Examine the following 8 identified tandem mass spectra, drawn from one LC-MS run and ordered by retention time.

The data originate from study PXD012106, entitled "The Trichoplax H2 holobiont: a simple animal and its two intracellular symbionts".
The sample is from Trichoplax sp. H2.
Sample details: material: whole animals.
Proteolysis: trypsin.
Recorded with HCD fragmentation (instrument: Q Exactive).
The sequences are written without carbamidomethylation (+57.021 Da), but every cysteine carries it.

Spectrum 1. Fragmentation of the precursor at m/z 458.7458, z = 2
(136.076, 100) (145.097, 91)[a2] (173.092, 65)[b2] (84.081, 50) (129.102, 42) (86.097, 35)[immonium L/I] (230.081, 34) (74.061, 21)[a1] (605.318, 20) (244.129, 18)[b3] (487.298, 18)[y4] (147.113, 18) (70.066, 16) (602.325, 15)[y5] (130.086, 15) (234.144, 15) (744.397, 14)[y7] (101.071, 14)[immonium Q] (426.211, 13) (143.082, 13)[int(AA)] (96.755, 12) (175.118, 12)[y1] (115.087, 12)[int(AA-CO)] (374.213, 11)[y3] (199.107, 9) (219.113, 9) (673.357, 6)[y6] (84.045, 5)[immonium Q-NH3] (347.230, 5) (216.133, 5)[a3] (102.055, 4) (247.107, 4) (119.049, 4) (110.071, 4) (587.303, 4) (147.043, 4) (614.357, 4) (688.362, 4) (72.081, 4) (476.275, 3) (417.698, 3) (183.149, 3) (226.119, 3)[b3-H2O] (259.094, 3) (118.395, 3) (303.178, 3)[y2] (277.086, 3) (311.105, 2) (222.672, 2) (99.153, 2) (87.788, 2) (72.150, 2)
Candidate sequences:
1. TAAADLAQR: 99%
Modifications: none | Bonds covered: 7 of 8 | From protein: Retinol dehydrogenase 13 (TRIADDRAFT_26230, B3RZ14)

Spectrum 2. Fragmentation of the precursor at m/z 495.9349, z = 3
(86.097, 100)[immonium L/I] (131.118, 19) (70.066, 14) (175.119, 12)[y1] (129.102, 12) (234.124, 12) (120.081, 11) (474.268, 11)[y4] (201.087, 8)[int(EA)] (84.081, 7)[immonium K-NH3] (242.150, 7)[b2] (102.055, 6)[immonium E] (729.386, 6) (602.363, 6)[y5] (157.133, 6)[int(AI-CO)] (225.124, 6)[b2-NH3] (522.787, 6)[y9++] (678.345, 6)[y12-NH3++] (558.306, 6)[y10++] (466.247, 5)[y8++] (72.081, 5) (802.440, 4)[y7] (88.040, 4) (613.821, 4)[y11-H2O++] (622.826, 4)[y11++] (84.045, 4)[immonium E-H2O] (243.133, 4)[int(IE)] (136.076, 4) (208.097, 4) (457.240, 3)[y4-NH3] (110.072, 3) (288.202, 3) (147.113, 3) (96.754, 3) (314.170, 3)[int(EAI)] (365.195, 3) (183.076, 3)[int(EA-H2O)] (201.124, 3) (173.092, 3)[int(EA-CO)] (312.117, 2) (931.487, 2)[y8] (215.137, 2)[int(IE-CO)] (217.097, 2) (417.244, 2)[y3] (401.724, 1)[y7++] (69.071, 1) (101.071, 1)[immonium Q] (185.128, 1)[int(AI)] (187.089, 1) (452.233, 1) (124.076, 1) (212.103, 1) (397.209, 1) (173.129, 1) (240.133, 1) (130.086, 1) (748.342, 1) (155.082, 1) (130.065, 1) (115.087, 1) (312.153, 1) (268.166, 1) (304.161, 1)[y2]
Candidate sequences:
1. LQEAIEAEKGIER: 99%
Modifications: none | Bonds covered: 10 of 12 | From protein: ATP synthase subunit b (TRIADDRAFT_63741, B3RRP7)

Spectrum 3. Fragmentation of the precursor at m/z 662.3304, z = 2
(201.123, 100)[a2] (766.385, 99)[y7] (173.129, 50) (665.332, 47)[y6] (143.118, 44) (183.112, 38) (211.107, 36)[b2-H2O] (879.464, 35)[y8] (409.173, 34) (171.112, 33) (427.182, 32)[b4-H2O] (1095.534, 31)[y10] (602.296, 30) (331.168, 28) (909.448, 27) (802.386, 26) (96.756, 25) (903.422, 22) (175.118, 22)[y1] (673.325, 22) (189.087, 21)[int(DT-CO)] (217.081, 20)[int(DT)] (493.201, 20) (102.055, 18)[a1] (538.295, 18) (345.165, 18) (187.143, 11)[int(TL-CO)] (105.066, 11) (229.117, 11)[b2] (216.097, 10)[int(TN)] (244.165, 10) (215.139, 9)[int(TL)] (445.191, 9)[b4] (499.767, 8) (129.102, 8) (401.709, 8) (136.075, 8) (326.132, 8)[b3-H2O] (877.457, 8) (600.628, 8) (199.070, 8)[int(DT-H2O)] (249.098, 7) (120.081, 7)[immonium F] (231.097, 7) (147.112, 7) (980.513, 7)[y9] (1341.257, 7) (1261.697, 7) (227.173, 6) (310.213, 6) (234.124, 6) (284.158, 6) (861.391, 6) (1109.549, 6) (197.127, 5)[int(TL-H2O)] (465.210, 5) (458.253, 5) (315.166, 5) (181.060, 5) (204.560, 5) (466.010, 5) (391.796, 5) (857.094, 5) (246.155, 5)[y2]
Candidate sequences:
1. EVDTLTGTNFAR: 99%
Modifications: none | Bonds covered: 7 of 11 | From protein: small monomeric GTPase (TRIADDRAFT_49948, B3RQZ5)

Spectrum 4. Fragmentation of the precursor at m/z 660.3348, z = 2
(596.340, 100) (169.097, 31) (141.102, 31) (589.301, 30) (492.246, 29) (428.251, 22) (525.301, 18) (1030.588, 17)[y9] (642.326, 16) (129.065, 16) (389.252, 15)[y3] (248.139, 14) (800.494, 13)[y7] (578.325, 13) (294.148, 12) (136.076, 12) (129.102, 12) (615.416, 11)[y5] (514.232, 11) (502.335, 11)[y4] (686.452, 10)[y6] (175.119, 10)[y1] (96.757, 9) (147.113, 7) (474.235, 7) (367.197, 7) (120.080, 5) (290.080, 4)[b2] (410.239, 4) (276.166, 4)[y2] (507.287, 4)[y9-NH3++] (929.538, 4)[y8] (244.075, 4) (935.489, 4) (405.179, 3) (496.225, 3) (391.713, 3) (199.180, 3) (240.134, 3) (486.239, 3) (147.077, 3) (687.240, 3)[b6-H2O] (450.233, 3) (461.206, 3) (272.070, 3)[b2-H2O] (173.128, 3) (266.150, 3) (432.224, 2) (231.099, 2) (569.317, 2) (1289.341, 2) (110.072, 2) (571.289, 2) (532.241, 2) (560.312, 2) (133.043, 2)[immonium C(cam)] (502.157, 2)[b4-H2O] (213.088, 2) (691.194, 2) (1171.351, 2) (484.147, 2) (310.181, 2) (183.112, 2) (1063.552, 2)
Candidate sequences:
1. ECTENALLLTR: 99%
Modifications: only the fixed ones | Bonds covered: 9 of 10 | From protein: RRM domain-containing protein (TRIADDRAFT_56865, B3RWT0)

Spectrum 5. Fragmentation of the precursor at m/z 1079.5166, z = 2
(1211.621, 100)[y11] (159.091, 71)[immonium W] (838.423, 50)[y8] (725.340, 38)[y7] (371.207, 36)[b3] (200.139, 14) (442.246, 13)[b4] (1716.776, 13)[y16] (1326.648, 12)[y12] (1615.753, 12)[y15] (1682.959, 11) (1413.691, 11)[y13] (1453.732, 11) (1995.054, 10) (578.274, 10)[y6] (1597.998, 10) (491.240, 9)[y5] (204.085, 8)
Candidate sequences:
1. IAWATSDSDPYIIFSGGMAR: 99%
Modifications: none | Bonds covered: 10 of 19 | From protein: Lethal giant larvae homologue 2 domain-containing protein (TRIADDRAFT_31093, B3S8G3)

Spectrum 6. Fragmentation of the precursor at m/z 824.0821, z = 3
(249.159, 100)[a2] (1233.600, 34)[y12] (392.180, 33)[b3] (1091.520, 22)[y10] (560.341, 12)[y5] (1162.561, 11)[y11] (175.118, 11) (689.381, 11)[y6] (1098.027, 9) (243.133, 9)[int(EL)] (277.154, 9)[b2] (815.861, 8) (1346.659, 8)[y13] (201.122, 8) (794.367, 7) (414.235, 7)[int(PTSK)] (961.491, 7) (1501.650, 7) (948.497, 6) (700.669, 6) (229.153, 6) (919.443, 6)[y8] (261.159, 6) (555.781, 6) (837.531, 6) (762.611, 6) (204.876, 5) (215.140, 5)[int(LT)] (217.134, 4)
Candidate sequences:
1. YIDLTFEELLAAATDDEPTSKK: 90%
Modifications: none | Bonds covered: 9 of 21 | From protein: C3H1-type domain-containing protein (TRIADDRAFT_60469, B3S8A6)

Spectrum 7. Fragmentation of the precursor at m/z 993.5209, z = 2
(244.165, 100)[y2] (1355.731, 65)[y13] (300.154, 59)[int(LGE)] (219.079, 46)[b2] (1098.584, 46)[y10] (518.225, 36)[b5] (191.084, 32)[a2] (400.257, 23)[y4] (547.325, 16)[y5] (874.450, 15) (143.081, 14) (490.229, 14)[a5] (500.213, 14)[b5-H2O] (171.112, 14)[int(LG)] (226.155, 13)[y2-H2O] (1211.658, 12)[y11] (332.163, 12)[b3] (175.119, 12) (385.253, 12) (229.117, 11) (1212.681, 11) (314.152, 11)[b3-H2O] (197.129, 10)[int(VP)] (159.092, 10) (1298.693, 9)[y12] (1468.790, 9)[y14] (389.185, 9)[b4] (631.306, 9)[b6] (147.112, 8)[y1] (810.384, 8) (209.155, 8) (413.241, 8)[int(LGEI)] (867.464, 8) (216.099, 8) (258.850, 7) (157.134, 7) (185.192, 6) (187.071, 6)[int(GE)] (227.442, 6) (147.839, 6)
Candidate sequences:
1. SMLGEIGSLSTSYIFGVPK: 99%
Modifications: none | Bonds covered: 12 of 18 | From protein: NADPH-dependent FMN reductase-like domain-containing protein (TRIADDRAFT_64314, B3S9X1)

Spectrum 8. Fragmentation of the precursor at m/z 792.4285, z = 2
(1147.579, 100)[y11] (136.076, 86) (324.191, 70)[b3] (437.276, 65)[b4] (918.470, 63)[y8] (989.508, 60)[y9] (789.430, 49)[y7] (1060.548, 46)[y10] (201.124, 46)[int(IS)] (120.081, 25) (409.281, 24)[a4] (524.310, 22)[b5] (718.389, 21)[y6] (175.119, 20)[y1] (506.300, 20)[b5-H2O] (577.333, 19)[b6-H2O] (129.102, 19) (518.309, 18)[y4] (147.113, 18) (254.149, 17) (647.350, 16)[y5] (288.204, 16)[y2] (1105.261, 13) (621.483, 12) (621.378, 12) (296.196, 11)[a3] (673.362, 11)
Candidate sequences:
1. [Gln->pyro-Glu]-QIVISAAEAAEMVLR: 99%
Modifications: cyclisation to pyroglutamate on the N-terminus | Bonds covered: 11 of 14 | From protein: T-complex protein 1 subunit beta (TRIADDRAFT_61824, B3SC24)